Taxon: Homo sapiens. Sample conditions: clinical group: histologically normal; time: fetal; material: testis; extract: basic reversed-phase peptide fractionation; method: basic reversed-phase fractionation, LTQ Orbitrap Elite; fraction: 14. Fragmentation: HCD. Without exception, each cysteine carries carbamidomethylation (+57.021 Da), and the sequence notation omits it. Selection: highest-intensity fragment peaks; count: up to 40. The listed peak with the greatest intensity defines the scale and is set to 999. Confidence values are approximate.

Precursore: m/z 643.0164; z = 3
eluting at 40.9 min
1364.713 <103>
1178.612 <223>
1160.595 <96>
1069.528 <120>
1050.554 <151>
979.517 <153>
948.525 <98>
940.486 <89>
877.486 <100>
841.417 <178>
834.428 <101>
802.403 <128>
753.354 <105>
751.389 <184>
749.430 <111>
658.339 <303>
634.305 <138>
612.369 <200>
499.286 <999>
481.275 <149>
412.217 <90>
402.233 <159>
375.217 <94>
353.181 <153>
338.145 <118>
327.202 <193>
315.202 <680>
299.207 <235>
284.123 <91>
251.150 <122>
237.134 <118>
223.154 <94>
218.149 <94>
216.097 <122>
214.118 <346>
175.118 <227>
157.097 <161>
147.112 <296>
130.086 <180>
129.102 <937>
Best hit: GVGLVHSNIATEHIPSPAK (99%)
Modified residues: none
Theoretical neutral mass: 1926.0323 Da
Mass error: -2.6 ppm
Intensity explained: 82%
Cleavages seen: 14 of 18
Protein match: Hydroxymethylglutaryl-CoA synthase, cytoplasmic (HMGCS1, Q01581)
Location: 480-498
Organism: Homo sapiens
Order taken from the database: G1-V2, S7-I9, T11-E12
Fragment ions:
1364.713 <103> (y13+)
1178.612 <223> (b12+)
1160.595 <96> (b12-H2O+)
1069.528 <120> (none)
1050.554 <151> (y10+)
979.517 <153> (y9+)
948.525 <98> (b10+)
940.486 <89> (none)
877.486 <100> (b9+)
841.417 <178> (none)
834.428 <101> (none)
802.403 <128> (none)
753.354 <105> (none)
751.389 <184> (y14++)
749.430 <111> (y7+)
658.339 <303> (b13++)
634.305 <138> (none)
612.369 <200> (y6+)
499.286 <999> (y5+)
481.275 <149> (y5-H2O+)
412.217 <90> (none)
402.233 <159> (y4+)
375.217 <94> (y7++)
353.181 <153> (internal PSPA)
338.145 <118> (none)
327.202 <193> (b4+)
315.202 <680> (y3+)
299.207 <235> (a4+)
284.123 <91> (none)
251.150 <122> (internal HI)
237.134 <118> (internal VH)
223.154 <94> (internal HI-CO)
218.149 <94> (y2+)
216.097 <122> (none)
214.118 <346> (b3+)
175.118 <227> (none)
157.097 <161> (b2+)
147.112 <296> (y1+)
130.086 <180> (y1-NH3+)
129.102 <937> (a2+)